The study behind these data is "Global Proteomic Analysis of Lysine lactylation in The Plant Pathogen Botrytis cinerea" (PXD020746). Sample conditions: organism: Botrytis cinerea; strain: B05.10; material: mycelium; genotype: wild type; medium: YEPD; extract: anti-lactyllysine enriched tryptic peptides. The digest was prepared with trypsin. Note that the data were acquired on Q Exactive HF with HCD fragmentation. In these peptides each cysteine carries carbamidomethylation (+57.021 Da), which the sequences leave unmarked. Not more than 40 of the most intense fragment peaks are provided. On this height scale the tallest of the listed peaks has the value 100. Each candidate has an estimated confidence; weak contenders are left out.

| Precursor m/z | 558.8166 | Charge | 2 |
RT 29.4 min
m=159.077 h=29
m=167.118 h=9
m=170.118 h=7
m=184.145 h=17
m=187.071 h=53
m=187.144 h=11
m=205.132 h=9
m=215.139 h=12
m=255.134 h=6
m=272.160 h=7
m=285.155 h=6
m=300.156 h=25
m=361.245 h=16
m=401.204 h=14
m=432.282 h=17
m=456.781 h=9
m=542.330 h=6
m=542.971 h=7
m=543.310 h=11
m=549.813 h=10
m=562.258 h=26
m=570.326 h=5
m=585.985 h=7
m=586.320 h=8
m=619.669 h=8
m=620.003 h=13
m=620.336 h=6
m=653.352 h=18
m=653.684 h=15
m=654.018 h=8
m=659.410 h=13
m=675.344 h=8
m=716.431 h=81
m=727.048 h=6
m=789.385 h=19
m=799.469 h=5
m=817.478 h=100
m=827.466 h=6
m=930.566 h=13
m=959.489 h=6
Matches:
1) DALTGVQAK(+86.04)K	85%
2) DALTGVQAKK(+86.04)	5%
Modifications: hydroxyisobutyrylation on K9 | Elemental formula: C48H85N13O17 | Calculated monoisotopic mass: 1115.6186 Da | Mass error: +0.0 ppm | Intensity explained: 67% | Backbone bonds with an ion: 6 of 9 | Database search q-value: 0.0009 | Observed mass: 1115.619 Da | Stretches of unproven order: D1-A2, V6-Q7, K9-K10
What each peak is (first sequence):
ion	m/z
a2	159.077
b2	187.071
LT-CO internal	187.144
LT internal	215.139
a3	272.160
GVQ internal	285.155
b3	300.156
y2	361.245
b4	401.204
y3	432.282
y8-H2O²⁺	456.781
y4-H2O	542.330
y4-NH3	543.310
precursor-H2O²⁺	549.813
y5	659.410
y6	716.431
y7-H2O	799.469
y7	817.478
y8	930.566